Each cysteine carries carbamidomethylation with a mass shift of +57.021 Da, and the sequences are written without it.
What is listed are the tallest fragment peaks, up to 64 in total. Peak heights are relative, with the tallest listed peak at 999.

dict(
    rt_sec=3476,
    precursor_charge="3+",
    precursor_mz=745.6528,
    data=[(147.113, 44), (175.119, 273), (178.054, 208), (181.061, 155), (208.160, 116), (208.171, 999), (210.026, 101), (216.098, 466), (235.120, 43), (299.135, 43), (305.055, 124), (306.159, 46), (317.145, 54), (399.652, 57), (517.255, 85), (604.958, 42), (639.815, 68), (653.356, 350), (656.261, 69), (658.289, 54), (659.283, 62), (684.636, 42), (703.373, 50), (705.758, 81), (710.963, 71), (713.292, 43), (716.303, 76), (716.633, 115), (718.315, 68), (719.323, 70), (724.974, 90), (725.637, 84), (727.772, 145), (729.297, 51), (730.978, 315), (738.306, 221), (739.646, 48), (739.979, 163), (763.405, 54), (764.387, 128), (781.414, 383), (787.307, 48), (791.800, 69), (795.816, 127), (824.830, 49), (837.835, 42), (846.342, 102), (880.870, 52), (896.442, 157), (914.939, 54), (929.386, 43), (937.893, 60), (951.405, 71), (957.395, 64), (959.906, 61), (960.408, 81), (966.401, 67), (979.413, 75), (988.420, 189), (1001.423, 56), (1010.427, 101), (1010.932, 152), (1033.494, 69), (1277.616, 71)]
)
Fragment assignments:
175.119 y_1
216.098 b_2
235.120 internal PH
299.135 b_3-H2O
306.159 y_2
317.145 b_3
517.255 y_8^2
653.356 y_5
719.323 y_11^2
727.772 b_12^2
739.646 prec-H2O^3
739.979 prec-NH3^3
764.387 y_6-NH3
781.414 y_6
787.307 y_12-NH3^2
791.800 b_13^2
795.816 y_12^2
837.835 y_13-NH3^2
846.342 y_13^2
896.442 y_7
959.906 y_15^2
960.408 y_15^2 13C
1001.423 y_16-H2O^2
1010.427 y_16^2
1010.932 y_16^2 13C
1033.494 y_8
1277.616 y_10
Match: SQTNLTDCPFHDQPHLMR with a calcium ion in place of two protons (+37.947 Da); the site is not settled
Reliability: probable
Protein match: Cystatin-C (Cst3, P21460)

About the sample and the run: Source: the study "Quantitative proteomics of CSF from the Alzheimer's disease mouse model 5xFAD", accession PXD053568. Source species: Mus musculus. Conditions of this sample: material: cerebrospinal fluid. Protein digestion was performed with trypsin. MS/MS on Q Exactive HF, fragmentation by HCD.